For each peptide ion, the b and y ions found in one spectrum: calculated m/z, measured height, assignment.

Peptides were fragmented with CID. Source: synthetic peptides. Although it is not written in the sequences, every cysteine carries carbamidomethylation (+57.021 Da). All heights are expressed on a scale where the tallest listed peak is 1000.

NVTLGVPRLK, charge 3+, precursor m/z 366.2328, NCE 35
```text
147.113=2 <y1>;
214.119=109 <b2>;
257.179=21 <y4(2+)>;
260.197=1 <y2>;
306.713=4 <y5(2+)>;
315.166=7 <b3>;
335.224=41 <y6(2+)>;
391.766=51 <y7(2+)>;
416.298=1 <y3>;
428.250=1 <b4>;
442.290=1000 <y8(2+)>;
475.793=5 <b9(2+)>;
485.272=5 <b5>;
491.824=50 <y9(2+)>;
513.351=15 <y4>;
584.340=2 <b6>;
612.419=1 <y5>;
669.441=5 <y6>;
782.525=1 <y7>
```

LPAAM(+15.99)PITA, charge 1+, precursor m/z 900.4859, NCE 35
```text
282.181=14 <b3>;
304.187=5 <y3>;
353.218=30 <b4>;
401.239=283 <y4>;
500.254=1000 <b5>;
548.275=115 <y5>;
597.307=179 <b6>;
619.312=37 <y6>;
690.349=17 <y7>;
710.391=667 <b7>;
787.402=121 <y8>;
811.438=350 <b8>
```

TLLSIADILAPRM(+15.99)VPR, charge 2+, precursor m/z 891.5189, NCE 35
```text
272.172=65 <y2>;
328.223=16 <b3>;
371.240=38 <y3>;
415.255=32 <b4>;
478.279=40 <y8(2+)>;
518.276=70 <y4>;
528.339=61 <b5>;
534.821=1000 <y9(2+)>;
592.334=54 <y10(2+)>;
599.376=29 <b6>;
674.377=47 <y5>;
684.395=78 <y12(2+)>;
706.403=41 <b13(2+)>;
714.403=161 <b7>;
727.911=89 <y13(2+)>;
755.937=243 <b14(2+)>;
771.429=117 <y6>;
784.453=112 <y14(2+)>;
804.463=85 <b15(2+)>;
827.487=402 <b8>;
840.995=88 <y15(2+)>;
842.466=200 <y7>;
940.571=73 <b9>;
955.551=88 <y8>;
1011.608=75 <b10>;
1068.635=171 <y9>;
1108.661=28 <b11>;
1183.662=50 <y10>;
1254.699=48 <y11>;
1264.762=86 <b12>;
1367.783=14 <y12>;
1411.798=24 <b13>;
1454.815=11 <y13>;
1510.866=106 <b14>;
1567.899=8 <y14>;
1607.919=104 <b15>;
1680.983=2 <y15>
```

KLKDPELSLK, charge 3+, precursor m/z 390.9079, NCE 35
```text
147.113=57 <y1>;
230.660=11 <y4(2+)>;
242.186=31 <b2>;
243.158=65 <b4(2+)>;
260.197=14 <y2>;
291.684=6 <b5(2+)>;
295.181=1 <y5(2+)>;
343.708=1000 <y6(2+)>;
347.229=213 <y3>;
356.205=77 <b6(2+)>;
370.281=16 <b3>;
401.221=9 <y7(2+)>;
412.747=33 <b7(2+)>;
456.263=42 <b8(2+)>;
460.313=190 <y4>;
465.269=103 <y8(2+)>;
485.308=112 <b4>;
512.805=121 <b9(2+)>;
521.811=555 <y9(2+)>;
582.361=2 <b5>;
589.356=21 <y5>;
686.408=110 <y6>;
711.404=9 <b6>;
801.435=46 <y7>;
824.488=4 <b7>;
911.520=9 <b8>;
929.530=1 <y8>
```

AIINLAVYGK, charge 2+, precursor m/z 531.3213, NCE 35
```text
185.128=205 <b2>;
204.134=89 <y2>;
269.155=1 <y5(2+)>;
298.213=106 <b3>;
325.697=1 <y6(2+)>;
367.198=443 <y3>;
382.719=1 <y7(2+)>;
412.255=141 <b4>;
439.261=474 <y8(2+)>;
466.266=236 <y4>;
495.803=24 <y9(2+)>;
525.340=37 <b5>;
537.303=338 <y5>;
596.377=122 <b6>;
650.387=174 <y6>;
695.445=232 <b7>;
764.430=515 <y7>;
858.508=120 <b8>;
877.514=1000 <y8>;
915.530=21 <b9>;
990.598=4 <y9>
```

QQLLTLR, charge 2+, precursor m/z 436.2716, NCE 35
```text
175.119=95 <y1>;
257.124=47 <b2>;
288.203=297 <y2>;
308.213=44 <y5(2+)>;
370.208=21 <b3>;
372.242=29 <y6(2+)>;
389.251=1000 <y3>;
483.293=12 <b4>;
502.335=255 <y4>;
584.340=7 <b5>;
615.419=191 <y5>;
697.424=8 <b6>;
743.477=19 <y6>
```

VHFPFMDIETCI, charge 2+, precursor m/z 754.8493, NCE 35
```text
237.135=45 <b2>;
292.133=388 <y2>;
380.186=8 <b6(2+)>;
384.203=156 <b3>;
393.180=385 <y3>;
437.699=12 <b7(2+)>;
481.256=75 <b4>;
494.241=40 <b8(2+)>;
522.223=328 <y4>;
558.763=168 <b9(2+)>;
609.287=137 <b10(2+)>;
628.324=208 <b5>;
635.307=405 <y5>;
689.302=813 <b11(2+)>;
705.315=8 <y11(2+)>;
759.365=22 <b6>;
874.392=313 <b7>;
881.374=177 <y7>;
987.476=957 <b8>;
1028.443=17 <y8>;
1116.518=1000 <b9>;
1125.495=132 <y9>;
1217.566=736 <b10>;
1272.564=75 <y10>;
1377.597=67 <b11>;
1409.623=8 <y11>
```

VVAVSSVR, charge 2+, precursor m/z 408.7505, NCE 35
```text
175.119=4 <y1>;
199.144=332 <b2>;
270.181=92 <b3>;
274.164=6 <y5(2+)>;
274.187=6 <y2>;
309.682=10 <y6(2+)>;
359.216=12 <y7(2+)>;
361.219=41 <y3>;
369.250=123 <b4>;
448.251=220 <y4>;
456.282=19 <b5>;
543.314=4 <b6>;
547.320=131 <y5>;
618.357=1000 <y6>;
642.382=3 <b7>;
717.425=16 <y7>
```

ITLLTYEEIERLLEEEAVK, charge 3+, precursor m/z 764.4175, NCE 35
```text
215.139=3 <b2>;
246.181=3 <y2>;
288.155=3 <y5(2+)>;
317.218=4 <y3>;
328.223=23 <b3>;
409.219=3 <y7(2+)>;
441.307=23 <b4>;
446.261=8 <y4>;
542.355=17 <b5>;
543.811=26 <y9(2+)>;
575.304=35 <y5>;
608.333=20 <y10(2+)>;
664.875=18 <y11(2+)>;
681.369=171 <b11(2+)>;
704.346=109 <y6>;
705.418=35 <b6>;
729.396=57 <y12(2+)>;
737.911=97 <b12(2+)>;
793.917=111 <y13(2+)>;
794.453=111 <b13(2+)>;
817.430=64 <y7>;
834.461=7 <b7>;
858.975=20 <b14(2+)>;
875.449=274 <y14(2+)>;
925.973=612 <y15(2+)>;
930.514=37 <y8>;
963.503=15 <b8>;
982.515=441 <y16(2+)>;
988.017=11 <b16(2+)>;
1023.536=30 <b17(2+)>;
1039.057=1000 <y17(2+)>;
1073.070=28 <b18(2+)>;
1076.587=5 <b9>;
1086.615=3 <y9>;
1205.630=5 <b10>;
1215.658=2 <y10>;
1328.742=1 <y11>;
1361.731=9 <b11>;
1457.785=1 <y12>;
1474.815=7 <b12>;
1586.827=1 <y13>;
1587.899=5 <b13>;
1716.942=1 <b14>;
1964.022=1 <y16>
```

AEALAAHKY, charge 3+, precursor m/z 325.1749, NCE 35
```text
182.081=9 <y1>;
201.087=168 <b2>;
224.121=3 <y3(2+)>;
259.640=3 <y4(2+)>;
272.124=8 <b3>;
295.158=22 <y5(2+)>;
310.176=13 <y2>;
332.674=1 <b7(2+)>;
351.700=45 <y6(2+)>;
387.219=1000 <y7(2+)>;
396.722=6 <b8(2+)>;
447.235=11 <y3>;
451.740=147 <y8(2+)>;
456.245=6 <b5>;
518.272=9 <y4>;
527.282=1 <b6>;
589.309=28 <y5>;
664.341=1 <b7>;
702.393=1 <y6>;
773.430=1 <y7>
```

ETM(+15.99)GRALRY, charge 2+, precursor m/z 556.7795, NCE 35
```text
182.081=51 <y1>;
231.098=29 <b2>;
296.131=12 <b5(2+)>;
338.182=125 <y2>;
368.217=74 <y6(2+)>;
435.154=35 <b4>;
441.734=35 <y7(2+)>;
451.266=118 <y3>;
466.243=935 <b8(2+)>;
492.258=1000 <y8(2+)>;
522.303=203 <y4>;
591.255=36 <b5>;
662.293=18 <b6>;
678.405=1 <y5>;
735.426=4 <y6>;
775.377=44 <b7>;
882.461=12 <y7>;
931.478=14 <b8>
```

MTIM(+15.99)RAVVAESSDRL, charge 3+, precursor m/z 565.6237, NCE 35
```text
202.119=9 <y3(2+)>;
233.095=34 <b2>;
288.203=62 <y2>;
289.151=25 <y5(2+)>;
325.162=21 <b5(2+)>;
346.180=28 <b3>;
353.672=54 <y6(2+)>;
360.680=63 <b6(2+)>;
389.190=147 <y7(2+)>;
403.230=242 <y3>;
410.214=420 <b7(2+)>;
438.725=211 <y8(2+)>;
459.749=586 <b8(2+)>;
488.259=121 <y9(2+)>;
490.262=561 <y4>;
493.215=50 <b4>;
495.267=753 <b9(2+)>;
559.788=4 <b10(2+)>;
577.294=837 <y5>;
601.828=44 <y11(2+)>;
603.305=599 <b11(2+)>;
646.820=193 <b12(2+)>;
649.316=51 <b5>;
675.346=70 <y12(2+)>;
704.334=117 <b13(2+)>;
706.337=742 <y6>;
720.353=84 <b6>;
731.888=233 <y13(2+)>;
777.374=622 <y7>;
782.385=1000 <b14(2+)>;
782.412=1000 <y14(2+)>;
819.422=438 <b7>;
876.442=328 <y8>;
918.490=309 <b8>;
975.511=26 <y9>;
989.527=73 <b9>;
1046.548=3 <y10>;
1118.570=6 <b10>
```

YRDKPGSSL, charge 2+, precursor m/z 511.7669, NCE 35
```text
219.134=125 <y2>;
282.150=11 <b4(2+)>;
294.671=13 <y6(2+)>;
306.166=47 <y3>;
320.172=245 <b2>;
330.677=42 <b5(2+)>;
352.185=8 <y7(2+)>;
359.188=85 <b6(2+)>;
363.187=55 <y4>;
402.704=504 <b7(2+)>;
430.235=52 <y8(2+)>;
435.199=503 <b3>;
446.220=845 <b8(2+)>;
460.240=884 <y5>;
563.294=1000 <b4>;
588.335=222 <y6>;
660.346=57 <b5>;
703.362=342 <y7>;
717.368=236 <b6>;
804.400=123 <b7>;
859.463=8 <y8>;
891.432=20 <b8>
```